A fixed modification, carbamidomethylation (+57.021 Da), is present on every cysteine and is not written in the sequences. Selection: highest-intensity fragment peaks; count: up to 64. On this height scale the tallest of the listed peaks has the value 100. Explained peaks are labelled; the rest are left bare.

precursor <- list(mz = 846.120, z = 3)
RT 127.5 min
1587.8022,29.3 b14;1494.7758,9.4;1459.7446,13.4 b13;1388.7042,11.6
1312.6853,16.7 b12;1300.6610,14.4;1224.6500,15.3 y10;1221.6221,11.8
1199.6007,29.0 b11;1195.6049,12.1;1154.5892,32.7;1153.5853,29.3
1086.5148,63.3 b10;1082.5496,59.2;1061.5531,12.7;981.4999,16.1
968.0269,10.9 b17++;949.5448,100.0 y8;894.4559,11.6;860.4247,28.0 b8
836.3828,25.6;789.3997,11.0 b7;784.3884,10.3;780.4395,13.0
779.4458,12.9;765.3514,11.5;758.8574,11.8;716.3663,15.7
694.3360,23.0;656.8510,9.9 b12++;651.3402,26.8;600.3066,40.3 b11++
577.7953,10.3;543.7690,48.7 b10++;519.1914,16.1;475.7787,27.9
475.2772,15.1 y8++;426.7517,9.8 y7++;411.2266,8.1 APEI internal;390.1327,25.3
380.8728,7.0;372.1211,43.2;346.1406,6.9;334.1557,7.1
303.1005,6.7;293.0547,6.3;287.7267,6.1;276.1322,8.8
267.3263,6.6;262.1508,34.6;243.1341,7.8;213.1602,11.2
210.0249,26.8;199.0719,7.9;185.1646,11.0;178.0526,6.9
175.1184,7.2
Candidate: LGGERFEAPEILFQPHLINVEK [90%]
Molecular formula: C117H182N30O33; Theoretical neutral mass: 2535.3486 Da; Bond coverage: 9 of 21; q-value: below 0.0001; Protein: Actin-related protein 2 (arx-2, P53489); Location: 254-275; Taxon: Caenorhabditis elegans

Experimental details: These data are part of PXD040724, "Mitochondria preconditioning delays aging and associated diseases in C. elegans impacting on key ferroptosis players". Sample organism: Caenorhabditis elegans. About 4000 worms per sample lysed with a TissueLyser II, in-solution tryptic digestion, micro-SPE clean-up, LC-MS/MS on a Q Exactive. The proteins underwent trypsin digestion. Analysis was carried out on Q Exactive.